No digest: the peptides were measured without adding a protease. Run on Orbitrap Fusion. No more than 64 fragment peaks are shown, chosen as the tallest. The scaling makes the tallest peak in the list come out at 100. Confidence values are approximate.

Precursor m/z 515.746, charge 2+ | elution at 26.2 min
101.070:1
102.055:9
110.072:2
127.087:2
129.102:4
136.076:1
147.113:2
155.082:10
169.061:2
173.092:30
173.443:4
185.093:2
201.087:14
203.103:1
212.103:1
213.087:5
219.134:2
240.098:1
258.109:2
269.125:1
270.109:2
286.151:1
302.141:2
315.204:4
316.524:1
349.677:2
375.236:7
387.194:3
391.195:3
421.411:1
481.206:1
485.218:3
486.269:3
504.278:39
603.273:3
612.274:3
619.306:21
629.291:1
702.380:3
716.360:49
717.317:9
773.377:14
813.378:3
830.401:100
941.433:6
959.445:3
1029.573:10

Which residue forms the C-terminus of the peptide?
Leucine or isoleucine, L/I.

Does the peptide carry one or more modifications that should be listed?
The answer is no.

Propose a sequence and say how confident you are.
* AEGGPDERSL (prob. 99%)

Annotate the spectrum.
102.055 -> imm. E; 127.087 -> internal-GP-CO; 155.082 -> internal-GP; 173.092 -> a2; 185.093 -> internal-PD-CO; 201.087 -> b2; 212.103 -> internal-GGP; 213.087 -> internal-PD; 219.134 -> y2; 240.098 -> b3-H2O; 258.109 -> b3; 270.109 -> internal-GPD; 286.151 -> internal-ER; 349.677 -> y6-H2O++; 375.236 -> y3; 387.194 -> y7++; 486.269 -> y4-H2O; 504.278 -> y4; 619.306 -> y5; 716.360 -> y6; 773.377 -> y7; 813.378 -> y8-NH3; 830.401 -> y8; 941.433 -> y9-H2O; 959.445 -> y9

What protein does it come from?
Protein reprimo (RPRM, Q9NS64), residues 42 to 51.

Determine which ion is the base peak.
m/z 830.401 is y8: the last 8 residues (GGPDERSL), charge 1+.

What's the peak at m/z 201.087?
m/z 201.087 = b2; the first 2 residues (AE), charge 1+.